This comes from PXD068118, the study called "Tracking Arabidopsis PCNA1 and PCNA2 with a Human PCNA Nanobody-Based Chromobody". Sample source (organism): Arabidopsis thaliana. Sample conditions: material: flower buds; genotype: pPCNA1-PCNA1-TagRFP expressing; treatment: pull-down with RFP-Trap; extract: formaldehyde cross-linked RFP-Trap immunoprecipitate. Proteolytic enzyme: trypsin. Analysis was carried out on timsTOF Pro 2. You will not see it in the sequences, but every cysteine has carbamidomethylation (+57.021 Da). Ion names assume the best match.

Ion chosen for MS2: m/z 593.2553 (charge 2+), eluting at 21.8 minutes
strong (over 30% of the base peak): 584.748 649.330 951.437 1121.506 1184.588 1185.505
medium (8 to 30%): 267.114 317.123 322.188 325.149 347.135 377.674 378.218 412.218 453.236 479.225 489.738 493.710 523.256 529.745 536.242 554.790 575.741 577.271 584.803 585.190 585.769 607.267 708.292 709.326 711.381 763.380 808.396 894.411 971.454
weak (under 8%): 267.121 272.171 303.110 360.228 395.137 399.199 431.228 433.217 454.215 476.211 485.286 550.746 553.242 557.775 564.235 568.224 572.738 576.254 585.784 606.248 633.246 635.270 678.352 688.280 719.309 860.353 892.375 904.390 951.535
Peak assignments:
  479.225 y4
  536.242 y5 +G
  649.330 y6 +L
  763.380 y7 +N
  894.411 y8 +M
  951.437 y9 +G
  584.748 parent-NH3²⁺
  1185.505 parent
  303.110 internal GMN
  399.199 internal NLGN
Top hit: SM(+15.99)GMNLGNMSK (confidence 99%)
Modified residues: oxidation on M2; Elemental formula: C45H80N14O17S3; Share of listed intensity explained: 38%; Bonds covered: 6 of 10; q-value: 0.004; Measured neutral mass: 1184.496 Da; Cleavage: one end was not made by the enzyme; Order not shown by the fragments: S1-M2, N8-K11